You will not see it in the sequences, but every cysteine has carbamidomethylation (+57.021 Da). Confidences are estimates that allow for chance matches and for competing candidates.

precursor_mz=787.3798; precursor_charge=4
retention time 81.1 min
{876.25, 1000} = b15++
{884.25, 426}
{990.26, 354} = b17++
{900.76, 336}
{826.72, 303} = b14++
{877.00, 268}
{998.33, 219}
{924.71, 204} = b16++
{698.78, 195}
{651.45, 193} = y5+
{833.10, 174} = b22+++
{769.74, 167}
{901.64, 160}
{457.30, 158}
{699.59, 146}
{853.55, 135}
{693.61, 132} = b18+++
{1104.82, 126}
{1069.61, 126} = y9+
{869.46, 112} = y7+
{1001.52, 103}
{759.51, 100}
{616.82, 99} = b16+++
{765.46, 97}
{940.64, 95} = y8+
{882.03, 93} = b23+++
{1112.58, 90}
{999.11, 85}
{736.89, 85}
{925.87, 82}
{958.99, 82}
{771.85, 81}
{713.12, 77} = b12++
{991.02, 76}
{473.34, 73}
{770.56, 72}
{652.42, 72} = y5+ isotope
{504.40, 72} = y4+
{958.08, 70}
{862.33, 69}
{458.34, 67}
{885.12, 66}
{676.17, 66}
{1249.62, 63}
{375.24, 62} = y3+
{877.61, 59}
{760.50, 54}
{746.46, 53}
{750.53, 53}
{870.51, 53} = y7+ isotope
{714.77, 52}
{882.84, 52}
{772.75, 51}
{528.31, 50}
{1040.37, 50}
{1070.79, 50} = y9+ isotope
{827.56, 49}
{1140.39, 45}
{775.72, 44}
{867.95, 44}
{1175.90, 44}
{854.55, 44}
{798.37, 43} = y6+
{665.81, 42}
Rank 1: TGIHYSDVLDHWVQVPMVEAAM(ox)FEVEK [fairly confident]
Theoretical neutral mass: 3145.4889 Da | From protein: 39S ribosomal protein L28, mitochondrial (Tb06.4F7.280, Q586A2) | Protein positions: 106-132 | Protein's organism: Trypanosoma brucei | Neutral mass: 3145.490 Da | Order not fixed by the main ion series: T1-W12, V13-Q14, V25-K27

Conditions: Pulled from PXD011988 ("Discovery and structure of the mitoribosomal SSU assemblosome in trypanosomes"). Material from Trypanosoma brucei brucei TREU927 was analysed. Recorded for this sample: strain: TREU927; material: affinity-purified mitoribosomal small subunit assembly intermediate. Protein digestion was performed with trypsin. The instrument used was LTQ Orbitrap Elite. Fragments were measured at unit resolution, so match them within 0.5 m/z.